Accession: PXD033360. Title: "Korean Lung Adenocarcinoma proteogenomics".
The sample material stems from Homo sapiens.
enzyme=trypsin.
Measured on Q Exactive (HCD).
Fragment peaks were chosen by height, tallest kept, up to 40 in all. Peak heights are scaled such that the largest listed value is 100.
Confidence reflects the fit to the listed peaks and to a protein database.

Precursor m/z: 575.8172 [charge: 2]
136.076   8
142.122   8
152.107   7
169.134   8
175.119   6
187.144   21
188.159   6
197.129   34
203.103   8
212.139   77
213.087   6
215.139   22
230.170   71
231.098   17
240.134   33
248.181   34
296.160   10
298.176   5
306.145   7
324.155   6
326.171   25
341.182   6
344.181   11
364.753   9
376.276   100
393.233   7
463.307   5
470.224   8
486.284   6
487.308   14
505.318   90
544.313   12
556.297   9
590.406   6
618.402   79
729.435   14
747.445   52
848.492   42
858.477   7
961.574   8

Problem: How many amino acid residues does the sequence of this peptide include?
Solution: 7 residues.

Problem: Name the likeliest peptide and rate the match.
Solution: (+42.01)-M(+15.99)LTELEK(+229.16)
Confidence: confident, 99%
Alternative assignments: none close

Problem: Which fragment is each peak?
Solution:
| m/z | ion |
|---|---|
| 187.144 | int LT-CO |
| 197.129 | int LT-H2O |
| 203.103 | int TE-CO |
| 213.087 | int TE-H2O |
| 215.139 | int LT |
| 230.170 | whole tag |
| 231.098 | int TE |
| 326.171 | int LTE-H2O |
| 344.181 | int LTE |
| 376.276 | y1 |
| 487.308 | y2-H2O |
| 505.318 | y2 |
| 618.402 | y3 |
| 729.435 | y4-H2O |
| 747.445 | y4 |
| 848.492 | y5 |
| 961.574 | y6 |

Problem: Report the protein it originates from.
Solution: Protein S100-A8 (S100A8, P05109), residues 1 to 7.

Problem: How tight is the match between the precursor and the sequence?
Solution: The error is +3.8 ppm relative to the theoretical m/z of 575.8150.

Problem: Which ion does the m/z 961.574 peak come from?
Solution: m/z: 961.574 | Ion: y6 | Description: the last 6 residues (LTELEK), charge 1+